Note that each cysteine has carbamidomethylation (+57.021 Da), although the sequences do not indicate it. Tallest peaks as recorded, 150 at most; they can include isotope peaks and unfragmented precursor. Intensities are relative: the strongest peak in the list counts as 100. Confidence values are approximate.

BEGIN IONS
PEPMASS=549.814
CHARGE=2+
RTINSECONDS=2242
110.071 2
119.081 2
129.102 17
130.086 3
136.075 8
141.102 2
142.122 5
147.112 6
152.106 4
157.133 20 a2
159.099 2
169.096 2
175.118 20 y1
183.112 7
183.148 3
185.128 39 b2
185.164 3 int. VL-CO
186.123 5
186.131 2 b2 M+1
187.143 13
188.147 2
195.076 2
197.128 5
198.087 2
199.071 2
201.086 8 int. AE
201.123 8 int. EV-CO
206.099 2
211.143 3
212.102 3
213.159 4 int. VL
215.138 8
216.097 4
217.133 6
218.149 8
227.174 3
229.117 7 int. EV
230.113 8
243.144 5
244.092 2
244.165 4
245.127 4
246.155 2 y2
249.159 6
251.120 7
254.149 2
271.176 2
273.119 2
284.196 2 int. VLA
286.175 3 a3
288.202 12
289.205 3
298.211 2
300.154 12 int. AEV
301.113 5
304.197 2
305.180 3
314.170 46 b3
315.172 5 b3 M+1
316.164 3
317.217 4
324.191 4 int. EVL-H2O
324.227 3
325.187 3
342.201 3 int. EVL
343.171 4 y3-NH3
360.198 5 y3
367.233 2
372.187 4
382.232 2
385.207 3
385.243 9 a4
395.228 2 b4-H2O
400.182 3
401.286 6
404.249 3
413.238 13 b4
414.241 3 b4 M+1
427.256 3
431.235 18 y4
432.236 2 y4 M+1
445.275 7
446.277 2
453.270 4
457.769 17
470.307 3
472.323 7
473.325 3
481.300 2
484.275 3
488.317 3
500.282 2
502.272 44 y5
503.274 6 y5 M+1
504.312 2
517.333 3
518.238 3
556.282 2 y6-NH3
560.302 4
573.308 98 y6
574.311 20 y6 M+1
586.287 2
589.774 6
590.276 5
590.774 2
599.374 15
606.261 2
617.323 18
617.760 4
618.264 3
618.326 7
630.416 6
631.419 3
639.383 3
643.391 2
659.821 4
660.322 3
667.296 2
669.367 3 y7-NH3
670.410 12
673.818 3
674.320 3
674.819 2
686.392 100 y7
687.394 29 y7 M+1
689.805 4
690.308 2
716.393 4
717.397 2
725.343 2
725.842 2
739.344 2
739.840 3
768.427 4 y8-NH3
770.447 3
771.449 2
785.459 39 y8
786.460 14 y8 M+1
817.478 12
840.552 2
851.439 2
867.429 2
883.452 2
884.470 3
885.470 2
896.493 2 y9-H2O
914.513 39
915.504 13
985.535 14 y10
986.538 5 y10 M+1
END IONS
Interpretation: LAEVLAAANAR (prob. 0.99)
Modifications: none
Formula: C47H83N15O15
Cleavages seen: 10 of 10
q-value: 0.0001

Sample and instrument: Protein digestion was performed with trypsin. Run on Orbitrap Fusion Lumos, fragmented with HCD.